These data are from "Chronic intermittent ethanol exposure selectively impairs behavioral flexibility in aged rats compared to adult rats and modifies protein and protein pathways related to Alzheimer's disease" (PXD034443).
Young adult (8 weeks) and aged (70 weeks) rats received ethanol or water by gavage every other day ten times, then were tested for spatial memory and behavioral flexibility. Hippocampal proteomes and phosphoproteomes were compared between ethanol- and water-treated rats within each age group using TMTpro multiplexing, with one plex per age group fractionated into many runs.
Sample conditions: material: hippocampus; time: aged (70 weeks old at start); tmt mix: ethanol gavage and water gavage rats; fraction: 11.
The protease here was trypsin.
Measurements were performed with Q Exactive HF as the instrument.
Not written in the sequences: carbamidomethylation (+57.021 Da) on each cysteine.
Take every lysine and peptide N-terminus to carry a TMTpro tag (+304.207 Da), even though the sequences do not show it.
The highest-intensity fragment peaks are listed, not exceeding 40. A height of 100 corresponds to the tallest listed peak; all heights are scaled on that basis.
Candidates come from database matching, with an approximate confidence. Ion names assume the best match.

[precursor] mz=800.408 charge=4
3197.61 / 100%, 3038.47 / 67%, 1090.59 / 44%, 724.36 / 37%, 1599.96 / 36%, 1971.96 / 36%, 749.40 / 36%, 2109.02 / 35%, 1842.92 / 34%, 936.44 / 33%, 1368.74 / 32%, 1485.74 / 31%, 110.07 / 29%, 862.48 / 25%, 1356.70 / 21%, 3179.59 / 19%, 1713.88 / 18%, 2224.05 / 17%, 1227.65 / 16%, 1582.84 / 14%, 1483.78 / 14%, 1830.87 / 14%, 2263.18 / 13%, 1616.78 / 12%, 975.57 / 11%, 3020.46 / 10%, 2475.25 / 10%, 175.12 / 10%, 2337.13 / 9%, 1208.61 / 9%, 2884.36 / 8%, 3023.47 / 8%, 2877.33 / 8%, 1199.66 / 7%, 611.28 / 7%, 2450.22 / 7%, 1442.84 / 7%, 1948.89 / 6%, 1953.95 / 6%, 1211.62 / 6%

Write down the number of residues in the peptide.
It contains 22 residues.

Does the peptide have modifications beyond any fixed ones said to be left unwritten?
Modifications to report: none.

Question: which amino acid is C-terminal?
Arginine, i.e. R.

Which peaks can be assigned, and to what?
175.12 [y1], 611.28 [y5], 724.36 [y6], 936.44 [y8], 1368.74 [y9], 1483.78 [y10], 1582.84 [y11], 1713.88 [y12], 1842.92 [y13], 1971.96 [y14], 2109.02 [y15], 2224.05 [y16], 2337.13 [y17], 2450.22 [y18], 749.40 [b4], 862.48 [b5], 975.57 [b6], 1090.59 [b7], 1227.65 [b8], 1356.70 [b9], 1485.74 [b10], 1616.78 [b11], 1830.87 [b13], 2263.18 [b14], 2475.25 [b16], 1953.95 [y14-18], 1199.66 [a8], 110.07 [imm(H)]

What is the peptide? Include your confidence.
VESELLDHEEMVDKPDIGSYER, probability 99%

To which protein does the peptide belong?
Dmx-like 2 (Dmxl2, F1M3W5), residues 2102 to 2123.

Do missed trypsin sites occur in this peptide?
None.

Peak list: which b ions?
b4, b5, b6, b7, b8, b9, b10, b11, b13, b14 and b16.